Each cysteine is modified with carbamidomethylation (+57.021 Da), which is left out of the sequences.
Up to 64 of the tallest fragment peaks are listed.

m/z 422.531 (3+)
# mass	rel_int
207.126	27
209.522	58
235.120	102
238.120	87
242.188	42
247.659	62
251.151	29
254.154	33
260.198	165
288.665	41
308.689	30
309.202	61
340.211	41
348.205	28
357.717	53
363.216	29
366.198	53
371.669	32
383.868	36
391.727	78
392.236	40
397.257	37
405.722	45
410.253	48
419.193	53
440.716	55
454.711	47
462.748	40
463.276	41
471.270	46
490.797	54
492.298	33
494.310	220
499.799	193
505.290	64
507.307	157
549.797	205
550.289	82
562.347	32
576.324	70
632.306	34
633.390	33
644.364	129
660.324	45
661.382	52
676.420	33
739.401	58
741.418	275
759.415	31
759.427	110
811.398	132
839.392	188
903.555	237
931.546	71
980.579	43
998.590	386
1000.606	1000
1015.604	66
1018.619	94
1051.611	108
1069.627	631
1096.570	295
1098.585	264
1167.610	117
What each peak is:
260.198  y2 +IK
397.257  y3 +H
494.310  y4 +P
247.659  y4++
1098.585  y9
549.797  y9++
242.188  y2-H2O
676.420  y6-H3PO4
903.555  y8-H3PO4
1000.606  y9-H3PO4
238.120  b3-H3PO4
507.307  b5-H3PO4
254.154  b5-H3PO4++
454.711  b8-H3PO4++
348.205  internal-PHI
Peptide: S(ph)PARIS(ph)PHIK
Match confidence: 99%
Modified residues: phosphorylation on S1 and phosphorylation on S6
Molecular formula: C49H86N16O19P2
Monoisotopic mass: 1264.5730 Da
Explained intensity: 37%
Protein match: AT-rich interactive domain-containing protein 4A (ARID4A, P29374)
Measured neutral mass: 1264.571 Da

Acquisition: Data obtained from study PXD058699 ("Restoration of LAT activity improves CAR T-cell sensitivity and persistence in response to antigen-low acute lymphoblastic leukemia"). Sampled organism(s): Homo sapiens. Digestion was done with trypsin. The instrument used was Q Exactive HF-X. Note that fragments of known charge are reported as if singly charged.